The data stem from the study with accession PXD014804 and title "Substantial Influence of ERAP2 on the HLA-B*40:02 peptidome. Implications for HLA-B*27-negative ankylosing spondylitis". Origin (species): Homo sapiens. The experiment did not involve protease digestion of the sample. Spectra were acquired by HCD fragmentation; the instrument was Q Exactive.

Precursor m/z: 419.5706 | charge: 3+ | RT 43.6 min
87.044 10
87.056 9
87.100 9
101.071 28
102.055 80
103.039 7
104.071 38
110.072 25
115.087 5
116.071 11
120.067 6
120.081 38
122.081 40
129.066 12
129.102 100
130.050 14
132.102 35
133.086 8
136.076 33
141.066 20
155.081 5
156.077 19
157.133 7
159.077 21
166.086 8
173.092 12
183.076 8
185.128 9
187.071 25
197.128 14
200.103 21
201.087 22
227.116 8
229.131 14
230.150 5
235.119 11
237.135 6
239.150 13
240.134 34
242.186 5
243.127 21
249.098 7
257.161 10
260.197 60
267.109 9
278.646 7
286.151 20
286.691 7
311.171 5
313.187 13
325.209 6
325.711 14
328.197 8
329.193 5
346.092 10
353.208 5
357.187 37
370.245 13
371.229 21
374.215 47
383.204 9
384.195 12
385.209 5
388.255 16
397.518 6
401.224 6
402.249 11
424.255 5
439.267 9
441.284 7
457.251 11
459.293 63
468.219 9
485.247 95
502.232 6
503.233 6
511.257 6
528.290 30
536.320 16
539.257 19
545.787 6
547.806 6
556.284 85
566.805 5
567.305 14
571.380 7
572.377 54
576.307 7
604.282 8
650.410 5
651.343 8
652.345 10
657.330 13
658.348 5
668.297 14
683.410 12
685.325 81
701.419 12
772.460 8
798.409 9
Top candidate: REAQAELAQKL
Certainty: 99%
Formula: C53H93N17O18
Intensity explained: 50%
Backbone bonds with an ion: 9 of 10
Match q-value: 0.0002
Source protein: NEDD4-binding protein 3 (N4BP3, O15049)
Protein positions: 385-395
Precursor neutral mass: 1255.690 Da
Order not shown by the fragments: R1-E2
Fragment annotation: 101.071 = Q immonium, 102.055 = E immonium, 132.102 = y1, 230.150 = y4++, 242.186 = y2-H2O, 243.127 = b4++, 260.197 = y2, 278.646 = b5++, 286.151 = b2, 286.691 = y5++, 313.187 = int. LAQ, 328.197 = int. AQK, 329.193 = a3, 357.187 = b3, 370.245 = y3-H2O, 371.229 = y3-NH3, 385.209 = int. AELA, 388.255 = y3, 441.284 = y4-H2O, 457.251 = a4, 459.293 = y4, 468.219 = b4-NH3, 485.247 = b4, 528.290 = a5, 539.257 = b5-NH3, 556.284 = b5, 572.377 = y5, 657.330 = a6, 668.297 = b6-NH3, 683.410 = y6-H2O, 685.325 = b6, 701.419 = y6, 772.460 = y7, 798.409 = b7